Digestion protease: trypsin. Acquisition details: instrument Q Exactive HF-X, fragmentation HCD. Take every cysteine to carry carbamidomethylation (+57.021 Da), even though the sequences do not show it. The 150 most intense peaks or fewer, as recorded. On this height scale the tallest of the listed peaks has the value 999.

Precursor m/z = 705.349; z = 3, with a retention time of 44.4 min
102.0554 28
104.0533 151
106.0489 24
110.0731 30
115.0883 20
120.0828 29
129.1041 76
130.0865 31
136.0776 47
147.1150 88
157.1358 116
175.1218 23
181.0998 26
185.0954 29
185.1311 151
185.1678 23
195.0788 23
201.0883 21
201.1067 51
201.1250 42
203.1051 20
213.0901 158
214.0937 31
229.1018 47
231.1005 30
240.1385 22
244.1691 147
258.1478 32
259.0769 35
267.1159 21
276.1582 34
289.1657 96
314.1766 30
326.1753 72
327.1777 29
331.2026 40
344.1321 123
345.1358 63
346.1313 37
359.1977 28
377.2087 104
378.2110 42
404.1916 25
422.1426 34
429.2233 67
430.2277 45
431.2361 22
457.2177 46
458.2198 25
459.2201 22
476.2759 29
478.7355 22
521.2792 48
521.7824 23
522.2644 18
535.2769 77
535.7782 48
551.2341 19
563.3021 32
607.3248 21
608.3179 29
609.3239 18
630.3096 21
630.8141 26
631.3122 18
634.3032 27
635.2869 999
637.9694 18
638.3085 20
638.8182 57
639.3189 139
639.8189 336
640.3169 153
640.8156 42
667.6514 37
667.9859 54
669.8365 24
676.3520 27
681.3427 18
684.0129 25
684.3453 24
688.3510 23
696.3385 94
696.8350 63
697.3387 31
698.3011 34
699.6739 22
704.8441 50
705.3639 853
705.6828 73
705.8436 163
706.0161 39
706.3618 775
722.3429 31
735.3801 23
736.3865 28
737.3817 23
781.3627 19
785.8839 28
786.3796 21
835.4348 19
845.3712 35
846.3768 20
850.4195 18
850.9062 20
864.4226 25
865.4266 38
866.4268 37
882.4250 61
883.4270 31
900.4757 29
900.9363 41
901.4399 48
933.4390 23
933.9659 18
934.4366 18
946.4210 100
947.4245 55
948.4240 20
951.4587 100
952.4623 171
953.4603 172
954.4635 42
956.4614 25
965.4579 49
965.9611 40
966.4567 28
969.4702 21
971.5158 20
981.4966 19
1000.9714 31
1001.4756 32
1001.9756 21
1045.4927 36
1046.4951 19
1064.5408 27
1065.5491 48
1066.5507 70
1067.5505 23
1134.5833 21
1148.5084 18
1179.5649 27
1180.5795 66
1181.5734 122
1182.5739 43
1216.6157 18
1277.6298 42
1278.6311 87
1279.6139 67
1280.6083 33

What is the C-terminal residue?
R (arginine).

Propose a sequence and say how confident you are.
IAETEKYPHVTFFM[Oxidation]N[Deamidated]GGR [0.99]

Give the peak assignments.
- 102.06: Imm-E
- 104.05: Imm-M
- 110.07: Imm-H
- 120.08: Imm-F
- 136.08: Imm-Y
- 157.14: a2
- 175.12: y1
- 185.13: b2
- 289.17: y3
- 314.18: b3
- 359.20: int. TEK
- 404.19: y4
- 522.26: int. TEKY
- 535.28: b9(2+)
- 535.78: b9(2+)+i
- 551.23: y5
- 634.30: y6-CH4SO
- 667.65: y17(3+)
- 667.99: y17(3+)+i
- 684.01: precursor-CH4SO(3+)
- 684.35: precursor-CH4SO(3+)+i
- 698.30: y6
- 699.67: precursor-NH3(3+)
- 785.88: y13(2+)
- 786.38: y13(2+)+i
- 835.43: b7
- 845.37: y7
- 846.38: y7+i
- 850.42: y14(2+)
- 882.43: y8-CH4SO
- 883.43: y8-CH4SO+i
- 900.94: y15(2+)
- 901.44: y15(2+)+i
- 933.44: b16-NH3(2+)
- 946.42: y8
- 947.42: y8+i
- 948.42: y8+2i
- 956.46: y16-H2O(2+)
- 965.46: y16(2+)
- 965.96: y16(2+)+i
- 966.46: y16(2+)+2i
- 981.50: y9-CH4SO
- 1000.97: y17(2+)
- 1001.48: y17(2+)+i
- 1001.98: y17(2+)+2i
- 1045.49: y9
- 1046.50: y9+i
- 1279.61: y11
- 1280.61: y11+i